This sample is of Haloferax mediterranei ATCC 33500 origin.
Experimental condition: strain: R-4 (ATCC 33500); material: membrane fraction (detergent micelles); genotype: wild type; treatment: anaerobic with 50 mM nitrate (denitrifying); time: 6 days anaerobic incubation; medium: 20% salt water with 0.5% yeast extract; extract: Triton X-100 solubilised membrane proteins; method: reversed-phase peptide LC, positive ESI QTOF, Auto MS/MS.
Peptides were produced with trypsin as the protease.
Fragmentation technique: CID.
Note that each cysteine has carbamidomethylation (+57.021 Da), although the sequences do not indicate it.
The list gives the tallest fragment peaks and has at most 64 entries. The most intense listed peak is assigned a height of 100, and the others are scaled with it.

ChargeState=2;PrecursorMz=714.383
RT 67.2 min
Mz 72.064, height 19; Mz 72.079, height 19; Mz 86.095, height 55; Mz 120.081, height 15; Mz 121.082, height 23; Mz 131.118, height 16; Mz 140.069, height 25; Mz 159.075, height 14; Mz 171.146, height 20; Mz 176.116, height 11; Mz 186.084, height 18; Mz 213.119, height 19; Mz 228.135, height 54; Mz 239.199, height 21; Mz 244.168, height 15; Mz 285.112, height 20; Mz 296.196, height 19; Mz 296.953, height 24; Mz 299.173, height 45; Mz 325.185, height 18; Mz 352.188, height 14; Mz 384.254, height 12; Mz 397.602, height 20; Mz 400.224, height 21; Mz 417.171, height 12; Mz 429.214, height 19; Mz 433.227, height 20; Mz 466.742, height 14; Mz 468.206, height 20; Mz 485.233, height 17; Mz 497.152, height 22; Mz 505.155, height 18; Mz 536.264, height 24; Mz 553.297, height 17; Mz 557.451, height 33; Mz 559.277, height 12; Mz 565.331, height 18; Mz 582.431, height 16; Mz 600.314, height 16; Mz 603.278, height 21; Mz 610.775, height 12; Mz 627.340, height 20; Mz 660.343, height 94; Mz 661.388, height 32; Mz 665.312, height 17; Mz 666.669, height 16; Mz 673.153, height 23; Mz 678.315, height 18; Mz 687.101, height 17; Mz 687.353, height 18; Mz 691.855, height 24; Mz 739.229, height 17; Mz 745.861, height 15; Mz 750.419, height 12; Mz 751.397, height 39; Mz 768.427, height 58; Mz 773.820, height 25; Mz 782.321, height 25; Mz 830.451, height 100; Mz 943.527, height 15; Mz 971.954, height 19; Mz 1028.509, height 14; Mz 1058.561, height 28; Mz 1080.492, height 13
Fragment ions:
ion	m/z
y3 +PQR	400.224
y5 +PY	660.343
y7 +GI	830.451
y8 +I	943.527
y9 +D	1058.561
b2 +LN	228.135
b3 +A	299.173
b5 +AD	485.233
b8 +IGI	768.427
b5-NH3	468.206
b8-H2O	750.419
b8-NH3	751.397
Imm-L/I	86.095
Candidate peptides:
1) LNAADIGIPYPQR	very strong
Elemental formula: C64H102N18O19 | Matched intensity: 37% | Bond coverage: 7 of 12 | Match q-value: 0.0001 | Species: Haloferax mediterranei